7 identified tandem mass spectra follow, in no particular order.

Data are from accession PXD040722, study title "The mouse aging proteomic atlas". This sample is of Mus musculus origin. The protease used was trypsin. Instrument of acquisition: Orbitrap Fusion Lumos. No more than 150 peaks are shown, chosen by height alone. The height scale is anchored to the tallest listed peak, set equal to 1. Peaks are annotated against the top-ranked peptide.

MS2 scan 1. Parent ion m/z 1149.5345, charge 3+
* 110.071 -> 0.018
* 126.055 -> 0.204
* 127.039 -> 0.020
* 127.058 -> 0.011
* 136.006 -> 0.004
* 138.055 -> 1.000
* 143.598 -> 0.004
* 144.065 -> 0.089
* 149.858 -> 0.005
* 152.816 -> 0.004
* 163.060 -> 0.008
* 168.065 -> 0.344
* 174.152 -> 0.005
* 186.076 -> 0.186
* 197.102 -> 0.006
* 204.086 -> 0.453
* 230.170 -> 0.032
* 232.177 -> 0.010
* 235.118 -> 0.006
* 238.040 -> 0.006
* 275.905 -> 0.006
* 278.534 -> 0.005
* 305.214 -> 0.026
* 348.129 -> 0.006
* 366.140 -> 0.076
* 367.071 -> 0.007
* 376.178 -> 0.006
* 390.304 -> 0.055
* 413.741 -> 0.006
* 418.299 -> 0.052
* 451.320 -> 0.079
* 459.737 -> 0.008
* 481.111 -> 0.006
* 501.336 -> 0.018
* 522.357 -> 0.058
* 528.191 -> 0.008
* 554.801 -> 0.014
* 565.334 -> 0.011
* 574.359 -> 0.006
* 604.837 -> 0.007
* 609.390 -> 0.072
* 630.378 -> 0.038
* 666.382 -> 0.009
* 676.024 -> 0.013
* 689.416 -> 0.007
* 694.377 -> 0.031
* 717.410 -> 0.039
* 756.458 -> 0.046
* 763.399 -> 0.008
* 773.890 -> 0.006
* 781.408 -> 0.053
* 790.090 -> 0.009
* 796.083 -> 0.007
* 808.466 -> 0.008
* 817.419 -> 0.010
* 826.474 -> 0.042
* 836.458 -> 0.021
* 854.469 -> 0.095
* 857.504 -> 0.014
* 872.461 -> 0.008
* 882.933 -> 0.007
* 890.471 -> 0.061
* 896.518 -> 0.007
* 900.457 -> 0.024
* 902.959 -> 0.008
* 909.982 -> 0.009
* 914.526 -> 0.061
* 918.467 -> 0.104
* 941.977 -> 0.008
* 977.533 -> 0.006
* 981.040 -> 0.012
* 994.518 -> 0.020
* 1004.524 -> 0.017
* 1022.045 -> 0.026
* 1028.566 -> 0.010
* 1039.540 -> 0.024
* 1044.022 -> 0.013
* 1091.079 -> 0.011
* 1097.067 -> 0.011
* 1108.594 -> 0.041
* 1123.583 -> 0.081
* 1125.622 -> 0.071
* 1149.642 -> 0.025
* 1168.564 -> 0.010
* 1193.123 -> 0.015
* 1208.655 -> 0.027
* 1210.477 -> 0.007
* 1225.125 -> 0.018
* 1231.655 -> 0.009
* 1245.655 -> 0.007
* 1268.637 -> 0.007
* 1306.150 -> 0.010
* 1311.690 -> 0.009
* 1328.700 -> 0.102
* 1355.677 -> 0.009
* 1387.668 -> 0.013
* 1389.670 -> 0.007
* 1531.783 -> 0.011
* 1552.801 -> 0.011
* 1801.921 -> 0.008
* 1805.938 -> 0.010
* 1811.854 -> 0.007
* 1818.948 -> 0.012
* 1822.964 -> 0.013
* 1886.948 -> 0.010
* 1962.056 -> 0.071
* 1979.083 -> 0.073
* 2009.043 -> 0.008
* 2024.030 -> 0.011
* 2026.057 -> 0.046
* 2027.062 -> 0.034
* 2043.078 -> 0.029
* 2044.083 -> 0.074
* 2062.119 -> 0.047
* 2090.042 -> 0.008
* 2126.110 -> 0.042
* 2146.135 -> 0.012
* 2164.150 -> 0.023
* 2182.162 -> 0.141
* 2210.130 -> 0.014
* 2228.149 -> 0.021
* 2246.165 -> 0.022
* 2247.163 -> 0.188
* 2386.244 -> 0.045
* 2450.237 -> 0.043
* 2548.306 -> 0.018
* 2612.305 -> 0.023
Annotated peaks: 138.06 is HexNAc fragment oxonium | 204.09 is HexNAc oxonium | 168.07 is HexNAc-2H2O oxonium | 186.08 is HexNAc-H2O oxonium | 918.47 is b5 | 854.47 is b5-CH4SO | 144.07 is HexNAc fragment oxonium | 1123.58 is Y1 2+ | 451.32 is y1 | 366.14 is HexHexNAc oxonium | 609.39 is y3 | 1125.62 is y8 | 914.53 is y6 | 890.47 is a5 | 522.36 is y2 | 390.30 is a1 | 781.41 is b4 | 418.30 is b1 | 756.46 is y4 | 1108.59 is y8-NH3 | 717.41 is b4-CH4SO | 630.38 is b3-CH4SO | 694.38 is b3 | 2043.08 is Y0 | 1022.05 is Y0 2+ | 305.21 is tag ion | 900.46 is b5-H2O | 2246.17 is Y1 | 110.07 is H immonium | 501.34 is b2-CH4SO | 1225.13 is Y2 2+ | 554.80 is y8-NH3 2+ | 857.50 is y5 | 565.33 is b2 | 1028.57 is y7 | 1168.56 is b8-H2O | 235.12 is int(HP)
Peptide candidates:
- [TMTpro]-IM[Oxidation]ESHPNGTFSAK[TMTpro], glycosylated (about 1404 Da of glycan, composition uncertain), probability 90%

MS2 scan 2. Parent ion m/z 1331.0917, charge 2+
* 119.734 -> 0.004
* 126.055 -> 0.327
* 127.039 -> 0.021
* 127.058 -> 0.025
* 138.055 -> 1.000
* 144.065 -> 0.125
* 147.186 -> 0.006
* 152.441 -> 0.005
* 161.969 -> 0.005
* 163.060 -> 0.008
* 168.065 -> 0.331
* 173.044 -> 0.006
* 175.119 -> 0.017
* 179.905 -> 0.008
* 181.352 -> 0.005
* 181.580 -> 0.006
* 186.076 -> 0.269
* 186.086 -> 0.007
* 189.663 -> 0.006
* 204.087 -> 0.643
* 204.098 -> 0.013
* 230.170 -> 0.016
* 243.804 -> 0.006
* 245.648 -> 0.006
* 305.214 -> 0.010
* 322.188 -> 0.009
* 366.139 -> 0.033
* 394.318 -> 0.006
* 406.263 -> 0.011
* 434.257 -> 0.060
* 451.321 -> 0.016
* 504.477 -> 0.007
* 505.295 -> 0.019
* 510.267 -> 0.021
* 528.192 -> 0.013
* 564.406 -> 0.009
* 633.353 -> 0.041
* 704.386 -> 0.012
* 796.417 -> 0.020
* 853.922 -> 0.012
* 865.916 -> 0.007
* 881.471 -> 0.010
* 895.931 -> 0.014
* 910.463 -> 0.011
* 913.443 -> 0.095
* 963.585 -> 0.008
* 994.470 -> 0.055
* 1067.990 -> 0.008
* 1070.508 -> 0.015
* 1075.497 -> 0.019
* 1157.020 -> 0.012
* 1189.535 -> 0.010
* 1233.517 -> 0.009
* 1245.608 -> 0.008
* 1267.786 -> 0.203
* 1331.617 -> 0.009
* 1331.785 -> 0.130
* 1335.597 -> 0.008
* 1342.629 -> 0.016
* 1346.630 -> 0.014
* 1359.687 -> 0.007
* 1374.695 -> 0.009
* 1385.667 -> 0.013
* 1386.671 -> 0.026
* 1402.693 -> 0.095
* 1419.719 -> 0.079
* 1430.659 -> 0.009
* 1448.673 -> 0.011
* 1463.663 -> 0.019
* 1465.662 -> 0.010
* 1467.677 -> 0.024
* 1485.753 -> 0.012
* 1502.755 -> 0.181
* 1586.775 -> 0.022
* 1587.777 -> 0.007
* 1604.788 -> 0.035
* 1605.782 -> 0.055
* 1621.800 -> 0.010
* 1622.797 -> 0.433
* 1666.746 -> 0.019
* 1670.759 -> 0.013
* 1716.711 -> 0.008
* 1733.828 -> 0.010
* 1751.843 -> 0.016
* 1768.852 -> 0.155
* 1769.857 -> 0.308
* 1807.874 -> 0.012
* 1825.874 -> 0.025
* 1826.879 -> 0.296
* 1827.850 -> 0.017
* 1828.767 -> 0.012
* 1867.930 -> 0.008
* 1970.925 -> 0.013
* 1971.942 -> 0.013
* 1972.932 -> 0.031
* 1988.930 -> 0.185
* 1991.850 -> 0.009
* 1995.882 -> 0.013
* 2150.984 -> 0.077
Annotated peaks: 138.06 is HexNAc fragment oxonium | 204.09 is HexNAc oxonium | 1622.80 is Y1 | 168.07 is HexNAc-2H2O oxonium | 1769.86 is Y1+Fuc isotope | 186.08 is HexNAc-H2O oxonium | 1768.85 is Y1+Fuc | 144.07 is HexNAc fragment oxonium | 913.44 is Y2 2+ | 1419.72 is Y0 | 434.26 is b1 | 994.47 is Y3 2+ | 633.35 is b3 | 366.14 is HexHexNAc oxonium | 1825.87 is Y2 | 510.27 is y4 | 796.42 is b4 | 1075.50 is Y4 2+ | 505.30 is b2 | 175.12 is y1 | 528.19 is Hex2HexNAc oxonium | 406.26 is a1 | 910.46 is b5 | 305.21 is tag ion
Peptide candidates:
- [TMTpro]-EAQYN[Glycan:HexNAc3Hex3Fuc1]STFR, probability 90%
Modifications: a TMTpro tag on the N-terminus and an N-glycan of composition HexNAc3Hex3Fuc1 on N5; Residues whose order the peaks leave open: S6-F8

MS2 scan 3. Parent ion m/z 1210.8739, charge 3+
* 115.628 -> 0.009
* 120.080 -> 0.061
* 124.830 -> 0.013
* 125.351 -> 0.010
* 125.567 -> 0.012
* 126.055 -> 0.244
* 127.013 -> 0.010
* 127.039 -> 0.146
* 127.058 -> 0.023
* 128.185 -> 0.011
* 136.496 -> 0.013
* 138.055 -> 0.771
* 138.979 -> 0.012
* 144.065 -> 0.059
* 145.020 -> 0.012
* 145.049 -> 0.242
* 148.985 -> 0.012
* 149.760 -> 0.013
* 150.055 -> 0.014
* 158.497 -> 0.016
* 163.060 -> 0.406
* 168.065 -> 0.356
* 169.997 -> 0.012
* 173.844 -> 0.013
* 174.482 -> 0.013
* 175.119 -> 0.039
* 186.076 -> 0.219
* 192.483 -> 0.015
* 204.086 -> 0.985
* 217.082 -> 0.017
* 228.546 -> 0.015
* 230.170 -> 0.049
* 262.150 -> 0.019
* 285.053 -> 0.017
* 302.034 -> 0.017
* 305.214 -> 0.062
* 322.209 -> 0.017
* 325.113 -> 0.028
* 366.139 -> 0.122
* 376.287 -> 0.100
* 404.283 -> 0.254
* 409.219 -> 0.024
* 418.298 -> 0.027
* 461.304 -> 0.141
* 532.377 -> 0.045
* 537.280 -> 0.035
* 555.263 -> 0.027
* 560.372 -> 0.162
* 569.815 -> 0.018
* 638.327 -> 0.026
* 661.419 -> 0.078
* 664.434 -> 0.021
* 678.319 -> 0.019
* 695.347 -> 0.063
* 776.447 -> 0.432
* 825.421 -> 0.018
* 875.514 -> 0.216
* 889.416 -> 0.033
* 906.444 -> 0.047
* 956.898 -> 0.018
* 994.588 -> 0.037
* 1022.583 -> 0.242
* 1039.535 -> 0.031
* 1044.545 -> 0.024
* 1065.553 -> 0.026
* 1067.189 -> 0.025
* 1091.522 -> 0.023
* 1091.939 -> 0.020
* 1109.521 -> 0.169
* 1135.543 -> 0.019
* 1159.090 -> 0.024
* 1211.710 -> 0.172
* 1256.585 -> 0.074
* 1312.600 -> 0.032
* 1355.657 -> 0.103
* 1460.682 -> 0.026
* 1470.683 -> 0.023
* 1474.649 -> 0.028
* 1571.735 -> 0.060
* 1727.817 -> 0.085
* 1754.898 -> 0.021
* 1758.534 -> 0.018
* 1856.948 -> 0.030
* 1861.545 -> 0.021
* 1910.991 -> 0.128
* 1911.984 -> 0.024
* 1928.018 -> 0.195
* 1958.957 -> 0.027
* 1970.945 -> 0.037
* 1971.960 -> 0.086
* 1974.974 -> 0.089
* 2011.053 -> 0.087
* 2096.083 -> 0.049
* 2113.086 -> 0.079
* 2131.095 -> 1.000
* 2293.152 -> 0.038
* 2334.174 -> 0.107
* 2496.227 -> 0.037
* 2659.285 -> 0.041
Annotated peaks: 2131.10 is Y1 | 204.09 is HexNAc oxonium | 138.06 is HexNAc fragment oxonium | 776.45 is b5 | 168.07 is HexNAc-2H2O oxonium | 404.28 is b1 | 1022.58 is b7 | 186.08 is HexNAc-H2O oxonium | 875.51 is b6 | 1928.02 is Y0 | 560.37 is b3 | 461.30 is b2 | 366.14 is HexHexNAc oxonium | 2334.17 is Y2 | 376.29 is a1 | 661.42 is b4 | 695.35 is y6 | 305.21 is tag ion | 120.08 is F immonium | 144.07 is HexNAc fragment oxonium | 906.44 is y8 | 532.38 is a3 | 175.12 is y1 | 2496.23 is Y3 | 994.59 is a7 | 537.28 is y4 | 889.42 is y8-NH3 | 638.33 is y5 | 409.22 is y3 | 262.15 is y2 | 678.32 is y6-NH3 | 1135.54 is y10-NH3 | 217.08 is int(TD)
Peptide candidates:
- [TMTpro]-VGVTDVFPN[Glycan:HexNAc2Hex8]GTQFSR, probability 90%
Modifications: a TMTpro tag on the N-terminus and an N-glycan of composition HexNAc2Hex8 on N9; Residues whose order the peaks leave open: P8-N9

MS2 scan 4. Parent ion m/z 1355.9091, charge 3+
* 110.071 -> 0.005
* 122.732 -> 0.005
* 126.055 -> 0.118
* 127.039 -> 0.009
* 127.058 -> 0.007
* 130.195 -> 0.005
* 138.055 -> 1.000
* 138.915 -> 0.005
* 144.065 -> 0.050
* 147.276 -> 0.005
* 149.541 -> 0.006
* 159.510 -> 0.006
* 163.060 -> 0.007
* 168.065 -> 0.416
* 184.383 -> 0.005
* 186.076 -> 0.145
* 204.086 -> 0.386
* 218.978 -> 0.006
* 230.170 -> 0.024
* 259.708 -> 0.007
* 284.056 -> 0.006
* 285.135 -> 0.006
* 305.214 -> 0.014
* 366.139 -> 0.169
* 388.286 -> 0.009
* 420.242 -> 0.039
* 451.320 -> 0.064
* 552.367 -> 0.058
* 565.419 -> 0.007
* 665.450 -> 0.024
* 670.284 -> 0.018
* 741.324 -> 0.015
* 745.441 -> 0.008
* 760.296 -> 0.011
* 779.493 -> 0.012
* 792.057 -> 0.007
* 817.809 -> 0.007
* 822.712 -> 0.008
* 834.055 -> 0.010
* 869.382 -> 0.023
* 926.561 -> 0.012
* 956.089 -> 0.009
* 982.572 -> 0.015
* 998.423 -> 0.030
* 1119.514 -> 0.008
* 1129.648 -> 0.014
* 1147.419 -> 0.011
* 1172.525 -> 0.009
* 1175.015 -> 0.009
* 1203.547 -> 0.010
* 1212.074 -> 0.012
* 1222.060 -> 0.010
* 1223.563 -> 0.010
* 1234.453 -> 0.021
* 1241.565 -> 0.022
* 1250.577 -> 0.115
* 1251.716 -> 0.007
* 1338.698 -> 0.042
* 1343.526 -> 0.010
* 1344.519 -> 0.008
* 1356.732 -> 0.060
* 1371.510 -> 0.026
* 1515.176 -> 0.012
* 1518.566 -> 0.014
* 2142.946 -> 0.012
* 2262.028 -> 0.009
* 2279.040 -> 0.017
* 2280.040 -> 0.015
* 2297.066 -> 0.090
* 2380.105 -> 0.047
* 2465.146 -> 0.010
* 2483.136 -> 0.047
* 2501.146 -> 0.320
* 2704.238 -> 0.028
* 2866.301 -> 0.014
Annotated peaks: 138.06 is HexNAc fragment oxonium | 168.07 is HexNAc-2H2O oxonium | 204.09 is HexNAc oxonium | 366.14 is HexHexNAc oxonium | 186.08 is HexNAc-H2O oxonium | 1250.58 is Y1 2+ | 2297.07 is Y0 | 451.32 is y1 | 552.37 is y2 | 144.07 is HexNAc fragment oxonium | 420.24 is b1 | 998.42 is b6 | 1371.51 is b9 | 665.45 is y3 | 869.38 is b5 | 1234.45 is b8 | 670.28 is b3 | 741.32 is b4 | 305.21 is tag ion | 1518.57 is b10 | 926.56 is y5 | 779.49 is y4 | 1147.42 is b7 | 285.14 is int(HF)
Peptide candidates:
- [TMTpro]-DTC[Methylthio]AQEC[Methylthio]SHFNLTK[TMTpro] carrying about 1769 Da of N-glycan of unsettled composition, probability 90%

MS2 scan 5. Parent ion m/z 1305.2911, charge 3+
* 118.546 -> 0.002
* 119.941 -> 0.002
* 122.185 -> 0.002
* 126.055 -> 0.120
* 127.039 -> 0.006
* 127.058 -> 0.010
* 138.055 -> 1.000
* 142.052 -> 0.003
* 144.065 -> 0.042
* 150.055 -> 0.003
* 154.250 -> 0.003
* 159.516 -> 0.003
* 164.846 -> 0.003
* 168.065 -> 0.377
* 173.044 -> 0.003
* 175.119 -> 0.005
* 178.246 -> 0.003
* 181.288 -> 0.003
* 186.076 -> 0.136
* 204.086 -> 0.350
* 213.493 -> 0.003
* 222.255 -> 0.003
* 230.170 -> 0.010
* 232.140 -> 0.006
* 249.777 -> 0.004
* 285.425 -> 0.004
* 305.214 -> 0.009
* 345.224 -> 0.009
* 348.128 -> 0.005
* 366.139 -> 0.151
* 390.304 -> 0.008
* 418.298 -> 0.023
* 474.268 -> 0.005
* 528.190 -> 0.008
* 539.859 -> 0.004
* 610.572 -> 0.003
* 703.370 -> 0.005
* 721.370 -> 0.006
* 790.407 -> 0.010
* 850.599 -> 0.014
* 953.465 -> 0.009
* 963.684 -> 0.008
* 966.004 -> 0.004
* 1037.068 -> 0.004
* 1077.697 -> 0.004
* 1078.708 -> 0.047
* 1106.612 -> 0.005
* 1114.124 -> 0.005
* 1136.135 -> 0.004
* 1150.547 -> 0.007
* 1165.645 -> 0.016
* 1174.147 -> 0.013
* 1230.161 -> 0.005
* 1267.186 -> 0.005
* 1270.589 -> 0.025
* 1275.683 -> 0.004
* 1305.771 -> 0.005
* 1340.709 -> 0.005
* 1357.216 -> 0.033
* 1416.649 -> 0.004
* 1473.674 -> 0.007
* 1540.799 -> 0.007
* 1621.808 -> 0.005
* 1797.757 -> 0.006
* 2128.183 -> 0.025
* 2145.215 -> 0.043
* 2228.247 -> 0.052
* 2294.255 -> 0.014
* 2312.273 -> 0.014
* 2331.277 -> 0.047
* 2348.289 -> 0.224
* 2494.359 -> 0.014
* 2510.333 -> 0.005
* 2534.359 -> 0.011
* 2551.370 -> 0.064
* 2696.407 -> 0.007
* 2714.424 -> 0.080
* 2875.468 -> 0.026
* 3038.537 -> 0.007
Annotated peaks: 138.06 is HexNAc fragment oxonium | 168.07 is HexNAc-2H2O oxonium | 204.09 is HexNAc oxonium | 2348.29 is Y1 | 366.14 is HexHexNAc oxonium | 186.08 is HexNAc-H2O oxonium | 2551.37 is Y2 | 1078.71 is b4 | 2145.22 is Y0 | 144.07 is HexNAc fragment oxonium | 1357.22 is Y3 2+ | 2875.47 is Y4 | 418.30 is b1 | 2494.36 is Y1+Fuc | 850.60 is b2 | 305.21 is tag ion
Peptide candidates:
- [TMTpro]-IK[TMTpro]LDN[Glycan:HexNAc4Hex5Fuc1]YSTQELGR, probability 90%
Modifications: a TMTpro tag on the N-terminus, a TMTpro tag on K2 and an N-glycan of composition HexNAc4Hex5Fuc1 on N5; Residues whose order the peaks leave open: L3-D4, N5-R13

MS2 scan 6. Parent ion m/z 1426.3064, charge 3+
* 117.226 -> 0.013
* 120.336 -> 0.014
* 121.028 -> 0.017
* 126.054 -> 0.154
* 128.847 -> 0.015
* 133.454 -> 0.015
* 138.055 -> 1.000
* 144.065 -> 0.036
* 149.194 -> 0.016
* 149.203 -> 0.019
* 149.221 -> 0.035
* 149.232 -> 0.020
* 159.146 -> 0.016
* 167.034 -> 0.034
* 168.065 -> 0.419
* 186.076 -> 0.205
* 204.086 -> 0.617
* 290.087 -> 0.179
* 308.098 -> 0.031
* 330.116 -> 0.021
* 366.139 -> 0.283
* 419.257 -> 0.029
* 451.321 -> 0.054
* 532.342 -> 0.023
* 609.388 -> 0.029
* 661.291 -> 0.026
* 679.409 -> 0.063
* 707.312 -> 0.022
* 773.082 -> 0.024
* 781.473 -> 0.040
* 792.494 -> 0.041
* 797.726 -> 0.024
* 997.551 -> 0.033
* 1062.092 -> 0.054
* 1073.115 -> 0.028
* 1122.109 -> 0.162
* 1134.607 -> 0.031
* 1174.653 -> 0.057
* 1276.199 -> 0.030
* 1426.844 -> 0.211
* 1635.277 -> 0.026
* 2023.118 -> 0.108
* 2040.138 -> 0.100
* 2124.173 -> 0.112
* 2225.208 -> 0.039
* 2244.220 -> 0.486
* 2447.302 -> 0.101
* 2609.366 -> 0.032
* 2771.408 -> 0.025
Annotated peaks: 138.06 is HexNAc fragment oxonium | 204.09 is HexNAc oxonium | 168.07 is HexNAc-2H2O oxonium | 366.14 is HexHexNAc oxonium | 186.08 is HexNAc-H2O oxonium | 290.09 is NeuGc-H2O oxonium | 1122.11 is Y1 2+ | 2040.14 is Y0 | 679.41 is b3 | 451.32 is y1 | 792.49 is b4 | 781.47 is y5 | 144.07 is HexNAc fragment oxonium | 997.55 is y7 | 308.10 is NeuGc oxonium | 1134.61 is y8 | 609.39 is y3 | 419.26 is b1 | 532.34 is b2
Peptide candidates:
- [TMTpro]-NLFLN[Glycan:HexNAc4Hex5NeuGc2]HSETASAK[TMTpro], probability 90%
Modifications: a TMTpro tag on the N-terminus, an N-glycan of composition HexNAc4Hex5NeuGc2 on N5 and a TMTpro tag on K13; Residues whose order the peaks leave open: S7-E8, T9-A10, S11-A12

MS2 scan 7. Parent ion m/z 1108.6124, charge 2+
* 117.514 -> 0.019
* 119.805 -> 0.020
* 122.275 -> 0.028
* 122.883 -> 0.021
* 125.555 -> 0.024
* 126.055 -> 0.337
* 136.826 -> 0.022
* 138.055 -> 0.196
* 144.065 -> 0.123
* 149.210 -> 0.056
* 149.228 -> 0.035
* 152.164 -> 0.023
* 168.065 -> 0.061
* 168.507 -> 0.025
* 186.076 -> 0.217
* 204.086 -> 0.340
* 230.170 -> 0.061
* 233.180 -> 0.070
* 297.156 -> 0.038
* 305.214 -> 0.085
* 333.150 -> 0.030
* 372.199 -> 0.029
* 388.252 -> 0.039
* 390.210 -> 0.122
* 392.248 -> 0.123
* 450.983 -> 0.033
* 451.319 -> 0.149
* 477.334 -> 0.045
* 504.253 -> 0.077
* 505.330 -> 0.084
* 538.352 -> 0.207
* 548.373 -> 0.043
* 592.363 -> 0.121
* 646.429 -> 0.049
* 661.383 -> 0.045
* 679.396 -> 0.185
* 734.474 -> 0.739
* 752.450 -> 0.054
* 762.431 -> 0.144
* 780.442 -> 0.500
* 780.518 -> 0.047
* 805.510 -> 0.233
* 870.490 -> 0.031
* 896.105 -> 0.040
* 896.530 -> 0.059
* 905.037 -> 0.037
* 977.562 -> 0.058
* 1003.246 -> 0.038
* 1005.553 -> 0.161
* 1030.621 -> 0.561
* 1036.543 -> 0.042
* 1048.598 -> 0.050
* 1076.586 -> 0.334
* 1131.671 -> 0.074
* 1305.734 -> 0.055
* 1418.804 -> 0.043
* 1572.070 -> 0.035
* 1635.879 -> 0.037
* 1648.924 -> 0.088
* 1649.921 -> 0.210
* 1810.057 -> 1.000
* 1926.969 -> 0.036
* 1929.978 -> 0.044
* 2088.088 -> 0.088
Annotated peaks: 1810.06 is Y0 | 734.47 is y4 | 1030.62 is y7 | 780.44 is b5 | 204.09 is HexNAc oxonium | 1076.59 is b8 | 805.51 is y5 | 186.08 is HexNAc-H2O oxonium | 538.35 is y2 | 138.06 is HexNAc fragment oxonium | 679.40 is b4 | 1005.55 is b7 | 451.32 is y1 | 762.43 is b5-H2O | 144.07 is HexNAc fragment oxonium | 392.25 is b1 | 592.36 is b3 | 305.21 is tag ion | 505.33 is b2 | 1131.67 is y8 | 168.07 is HexNAc-2H2O oxonium | 977.56 is a7 | 1305.73 is y10 | 752.45 is a5 | 1048.60 is a8 | 477.33 is a2 | 661.38 is b4-H2O | 1418.80 is y11 | 297.16 is int(PQA)
Peptide candidates:
- [TMTpro]-SLSSTPQAPVSK[TMTpro] plus O-linked sugar of composition HexNAc2 (+406.159 Da), site not determined, probability 90%